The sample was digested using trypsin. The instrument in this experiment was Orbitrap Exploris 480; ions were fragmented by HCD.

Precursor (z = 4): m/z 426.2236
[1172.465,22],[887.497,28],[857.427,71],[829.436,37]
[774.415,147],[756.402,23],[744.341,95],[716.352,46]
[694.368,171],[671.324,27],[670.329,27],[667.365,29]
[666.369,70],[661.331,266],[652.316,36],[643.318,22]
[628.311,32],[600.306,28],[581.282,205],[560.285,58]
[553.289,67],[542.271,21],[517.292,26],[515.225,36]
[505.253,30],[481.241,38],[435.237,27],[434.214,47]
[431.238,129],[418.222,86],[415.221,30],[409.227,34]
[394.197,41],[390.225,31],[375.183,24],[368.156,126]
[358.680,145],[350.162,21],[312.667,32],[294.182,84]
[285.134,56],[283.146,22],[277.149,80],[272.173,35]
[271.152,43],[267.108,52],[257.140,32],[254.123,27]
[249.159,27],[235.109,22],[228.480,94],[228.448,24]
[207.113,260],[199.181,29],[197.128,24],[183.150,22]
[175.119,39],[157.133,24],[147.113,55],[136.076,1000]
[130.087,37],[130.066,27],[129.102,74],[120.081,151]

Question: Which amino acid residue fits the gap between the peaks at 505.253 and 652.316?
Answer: Here the gap is 147.063, a match for phenylalanine (F) with its residue mass of 147.068.

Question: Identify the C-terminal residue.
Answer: Lysine [K].

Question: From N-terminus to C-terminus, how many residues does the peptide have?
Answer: Residues: 13.

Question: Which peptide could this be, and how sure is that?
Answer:
1) AYNRFYLLTEHFK: 99%

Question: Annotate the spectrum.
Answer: 136.076: immonium Y, 661.331: y5, 207.113: a2, 581.282: int YNRF, 120.081: immonium F, 774.415: y6, 431.238: y3, 368.156: int TEH, 418.222: int NRF, 294.182: y2, 277.149: y2-17, 129.102: y1-18, 560.285: y4, 285.134: int HF, 147.113: y1, 267.108: int EH, 434.214: int YNR, 271.152: int NR, 481.241: int LTEH, 130.087: y1-17, 515.225: int TEHF, 652.316: b5, 257.140: int HF-28, 505.253: b4, 887.497: y7, 756.402: y6-18, 643.318: y5-18, 235.109: b2, 542.271: y4-18

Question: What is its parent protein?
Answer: Zinc finger protein 121 (ZNF121, P58317), residues 236 to 248.